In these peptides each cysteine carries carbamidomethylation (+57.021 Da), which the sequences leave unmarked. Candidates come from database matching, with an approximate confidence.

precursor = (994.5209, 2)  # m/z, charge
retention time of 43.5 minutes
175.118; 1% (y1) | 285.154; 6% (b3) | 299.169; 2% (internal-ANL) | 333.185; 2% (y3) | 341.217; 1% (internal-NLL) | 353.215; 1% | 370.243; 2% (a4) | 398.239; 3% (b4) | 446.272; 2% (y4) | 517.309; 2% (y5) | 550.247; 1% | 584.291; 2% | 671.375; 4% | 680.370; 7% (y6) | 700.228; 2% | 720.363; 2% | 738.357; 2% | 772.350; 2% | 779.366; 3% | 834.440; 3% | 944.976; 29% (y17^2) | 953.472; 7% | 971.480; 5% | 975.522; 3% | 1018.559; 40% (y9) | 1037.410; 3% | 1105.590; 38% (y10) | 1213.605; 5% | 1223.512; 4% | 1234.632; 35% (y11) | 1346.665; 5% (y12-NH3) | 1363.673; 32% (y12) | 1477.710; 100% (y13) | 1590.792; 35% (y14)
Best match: VANLLNEESPQIYALTGR
Chance of being right: 99%
Other candidates: none found
Modifications: none
Chemical formula: C87H142N24O29
Theoretical neutral mass: 1987.0375 Da
Intensity explained: 88%
Cleavages seen: 13 of 17
Order not shown by the fragments: A2-N3, P10-I12, T16-G17

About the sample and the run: Origin (species): Polytomella sp. SAG 198.80. Enzyme used for proteolysis: trypsin. Analysis was carried out on Q Exactive HF.